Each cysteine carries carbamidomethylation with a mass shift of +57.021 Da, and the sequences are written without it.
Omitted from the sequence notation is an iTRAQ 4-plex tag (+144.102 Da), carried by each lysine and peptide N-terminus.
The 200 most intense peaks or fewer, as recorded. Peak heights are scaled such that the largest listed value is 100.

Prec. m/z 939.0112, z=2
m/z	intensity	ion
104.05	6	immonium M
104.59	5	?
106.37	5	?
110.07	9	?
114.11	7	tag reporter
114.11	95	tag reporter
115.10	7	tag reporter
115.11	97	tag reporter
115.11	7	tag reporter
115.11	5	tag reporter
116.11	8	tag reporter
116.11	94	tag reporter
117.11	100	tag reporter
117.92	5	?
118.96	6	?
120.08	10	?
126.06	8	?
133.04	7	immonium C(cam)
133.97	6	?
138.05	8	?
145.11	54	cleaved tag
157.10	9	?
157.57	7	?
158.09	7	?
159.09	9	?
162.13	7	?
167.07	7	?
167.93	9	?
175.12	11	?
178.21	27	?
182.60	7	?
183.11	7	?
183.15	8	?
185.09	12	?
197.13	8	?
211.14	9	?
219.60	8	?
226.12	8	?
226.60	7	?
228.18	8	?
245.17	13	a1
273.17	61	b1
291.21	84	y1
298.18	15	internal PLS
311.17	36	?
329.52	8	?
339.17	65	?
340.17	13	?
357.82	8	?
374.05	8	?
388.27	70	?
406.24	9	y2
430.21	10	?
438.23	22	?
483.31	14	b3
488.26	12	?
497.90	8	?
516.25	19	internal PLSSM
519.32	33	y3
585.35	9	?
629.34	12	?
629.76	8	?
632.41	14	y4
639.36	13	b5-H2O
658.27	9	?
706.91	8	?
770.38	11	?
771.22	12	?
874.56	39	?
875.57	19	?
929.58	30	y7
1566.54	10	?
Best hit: QPLSSMCPSIILDK
Reliability: high
Modifications: only the fixed ones | Formula: C76[13C]6H141N19[15N]2O24S2 | Explained intensity: 55% | From protein: Glutathione hydrolase 1 proenzyme (Ggt1, Q60928)

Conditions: Sample origin: Mus musculus. Recorded for this sample: material: sperm; itraq mix: Cmtm4 knockout and wild type. Digestion enzyme: trypsin. These spectra were measured on Q Exactive.